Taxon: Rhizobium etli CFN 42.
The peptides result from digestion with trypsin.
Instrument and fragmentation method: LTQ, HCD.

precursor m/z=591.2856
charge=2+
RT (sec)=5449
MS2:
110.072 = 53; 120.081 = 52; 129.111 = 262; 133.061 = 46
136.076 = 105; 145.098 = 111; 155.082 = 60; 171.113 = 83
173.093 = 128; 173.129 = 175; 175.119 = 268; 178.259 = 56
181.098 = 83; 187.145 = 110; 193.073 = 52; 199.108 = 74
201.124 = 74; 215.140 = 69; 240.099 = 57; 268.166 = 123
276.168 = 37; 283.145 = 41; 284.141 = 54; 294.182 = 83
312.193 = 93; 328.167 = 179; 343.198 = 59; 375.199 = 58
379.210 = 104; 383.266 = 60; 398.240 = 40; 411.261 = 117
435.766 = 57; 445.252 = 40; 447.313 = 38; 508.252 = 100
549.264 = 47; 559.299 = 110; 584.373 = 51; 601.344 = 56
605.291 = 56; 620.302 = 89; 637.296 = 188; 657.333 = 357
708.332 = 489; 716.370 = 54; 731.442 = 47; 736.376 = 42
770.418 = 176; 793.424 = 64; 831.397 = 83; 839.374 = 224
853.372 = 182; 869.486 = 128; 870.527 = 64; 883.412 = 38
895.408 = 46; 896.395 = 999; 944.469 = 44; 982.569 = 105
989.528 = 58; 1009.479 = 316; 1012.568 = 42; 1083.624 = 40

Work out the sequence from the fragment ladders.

The precursor's neutral mass is 1180.557 Da, given m/z 591.2856 and charge 2+.

Start at 19.018 (water plus a proton) and follow the y series from the C-terminus:
y1 175.119: +156.101 = R
y3 379.210: +204.091 = a gap, perhaps F + G
y4 508.252: +129.042 = a gap consistent with E
y5 637.296: +129.044 = E
y6 708.332: +71.036 = A
y7 839.374: +131.042 = M
y8 896.395: +57.021 = G
y9 1009.479: +113.084 = L/I
Difference between MH+ and the last y ion: 172.08 = a gap, perhaps A + T

The b series goes from the N-terminus, and its starting value is a proton (1.007):
b2 173.093: +172.086 = a gap, perhaps A + T
b4 343.198: +170.105 = a gap, perhaps A + V, or G + L/I

These steps get as far as (172.086 Da)LGMAE(129.042 Da)(204.091 Da)R, leaving the gaps open. I and L are not distinguished.

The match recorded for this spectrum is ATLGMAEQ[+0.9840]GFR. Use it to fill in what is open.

AT weighs 172.085, for the gap of 172.086.
Q[+0.9840] weighs 129.043, for the gap of 129.042.
GF weighs 204.090, for the gap of 204.091.
Peptide mass: 1180.555 Da (calculated).

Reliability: very high
Labelled peaks: 175.119 -> y1 | 379.210 -> y3 | 508.252 -> y4 | 637.296 -> y5 | 708.332 -> y6 | 839.374 -> y7 | 896.395 -> y8 | 1009.479 -> y9 | 173.093 -> b2 | 343.198 -> b4 | 155.082 -> b2-H2O | 268.166 -> b3-H2O | 145.098 -> a2 | 171.113 -> internal LG | 187.145 -> internal TL-CO | 215.140 -> internal TL | 120.081 -> imm F